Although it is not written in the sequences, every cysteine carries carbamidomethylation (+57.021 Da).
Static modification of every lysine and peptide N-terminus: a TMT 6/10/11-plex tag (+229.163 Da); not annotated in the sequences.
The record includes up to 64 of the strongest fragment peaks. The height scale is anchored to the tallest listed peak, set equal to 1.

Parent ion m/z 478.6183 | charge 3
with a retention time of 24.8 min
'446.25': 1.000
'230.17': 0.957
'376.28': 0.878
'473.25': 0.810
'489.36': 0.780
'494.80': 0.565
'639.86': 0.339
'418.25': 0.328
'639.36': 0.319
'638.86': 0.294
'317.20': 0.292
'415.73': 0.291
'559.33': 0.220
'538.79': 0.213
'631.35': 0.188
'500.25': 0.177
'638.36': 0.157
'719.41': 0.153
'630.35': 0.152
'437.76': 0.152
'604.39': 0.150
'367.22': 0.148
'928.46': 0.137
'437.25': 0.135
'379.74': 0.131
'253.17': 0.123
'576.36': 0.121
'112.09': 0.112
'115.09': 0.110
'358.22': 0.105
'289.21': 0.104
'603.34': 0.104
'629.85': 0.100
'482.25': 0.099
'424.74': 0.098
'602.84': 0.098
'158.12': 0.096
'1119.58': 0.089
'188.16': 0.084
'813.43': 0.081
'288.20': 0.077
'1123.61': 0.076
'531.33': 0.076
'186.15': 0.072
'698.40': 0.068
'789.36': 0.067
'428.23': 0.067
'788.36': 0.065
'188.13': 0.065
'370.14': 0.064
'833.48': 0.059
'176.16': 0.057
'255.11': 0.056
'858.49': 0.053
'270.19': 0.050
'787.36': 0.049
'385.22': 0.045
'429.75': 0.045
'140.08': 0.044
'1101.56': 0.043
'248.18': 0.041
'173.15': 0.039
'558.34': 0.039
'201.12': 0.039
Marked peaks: 376.28 -> y1, 489.36 -> y2, 604.39 -> y3, 719.41 -> y4, 494.80 -> y6^2, 317.20 -> b1, 446.25 -> b2, 559.33 -> b3, 358.22 -> b4^2, 415.73 -> b5^2, 473.25 -> b6^2, 858.49 -> y5-17, 429.75 -> y5-17^2, 428.23 -> b2-18, 698.40 -> b4-17, 813.43 -> b5-17, 928.46 -> b6-17, 289.21 -> a1, 418.25 -> a2, 531.33 -> a3, 270.19 -> internal IR, 385.22 -> internal IRD, 500.25 -> internal IRDD, 112.09 -> immonium R-17, 230.17 -> whole tag
Best hit: SEIRDDIK
Match confidence: 0.99
Next best: none
Chemical formula: C56[13C]8H110N14[15N]2O20; Calculated mass: 1432.8291 Da; Precursor error: +2.7 ppm; Cleavages seen: 7 of 7; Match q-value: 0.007; Protein match: Nebulin (Neb, A0A571BF58); Protein positions: 4896-4903; Specificity: one end was not made by the enzyme; Residues the ladder does not order: none

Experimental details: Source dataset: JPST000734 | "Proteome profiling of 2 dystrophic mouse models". The analysed material came from Mus musculus. Experimental condition: strain: C57BL/6 background; material: tibialis anterior muscle; health: mixed: healthy and Duchenne muscular dystrophy models; time: 80 weeks of age; multiplexed genotypes: wild type, mdx, mdx52 (3 mice each); fraction: IEF fraction 47. Digest: trypsin. The fragmentation method was HCD, and the measurements were made on Q Exactive.